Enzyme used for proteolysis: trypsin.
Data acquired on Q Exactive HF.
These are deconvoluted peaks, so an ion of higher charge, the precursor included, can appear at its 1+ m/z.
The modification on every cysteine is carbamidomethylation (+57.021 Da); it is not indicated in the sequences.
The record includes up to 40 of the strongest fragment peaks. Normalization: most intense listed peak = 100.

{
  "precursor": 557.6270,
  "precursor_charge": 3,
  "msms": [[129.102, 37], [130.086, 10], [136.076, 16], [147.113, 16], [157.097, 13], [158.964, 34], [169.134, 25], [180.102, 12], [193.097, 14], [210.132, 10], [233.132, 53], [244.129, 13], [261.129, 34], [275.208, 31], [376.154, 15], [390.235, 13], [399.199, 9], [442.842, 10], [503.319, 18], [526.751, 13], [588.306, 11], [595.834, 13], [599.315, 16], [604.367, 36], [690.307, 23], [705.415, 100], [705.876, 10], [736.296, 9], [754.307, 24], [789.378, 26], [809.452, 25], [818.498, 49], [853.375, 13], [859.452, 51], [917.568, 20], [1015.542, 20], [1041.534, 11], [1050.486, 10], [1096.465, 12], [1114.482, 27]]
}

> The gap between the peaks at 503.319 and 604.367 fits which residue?
The two peaks differ by 101.048; this matches threonine (T), residue mass 101.048.

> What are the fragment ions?
129.102 [y1-H2O]; 130.086 [y1-NH3]; 136.076 [imm(Y)]; 147.113 [y1]; 233.132 [a2]; 244.129 [internal-DK]; 261.129 [b2]; 275.208 [y2]; 390.235 [y3]; 503.319 [y4]; 595.834 [y11^2+]; 604.367 [y5]; 690.307 [b7-CH4SO]; 705.415 [y6]; 705.876 [y13^2+]; 736.296 [b7-H2O]; 754.307 [b7]; 789.378 [b8-CH4SO]; 818.498 [y7]; 853.375 [b8]; 917.568 [y8]

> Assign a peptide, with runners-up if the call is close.
- M(+15.99)LGYSGEVITTIDKK (prob. 99%)

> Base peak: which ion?
The signal at m/z 705.415 is annotated y6: the last 6 residues (TTIDKK), charge 1+.

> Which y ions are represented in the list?
y1, y2, y3, y4, y5, y6, y7, y8, y11 and y13.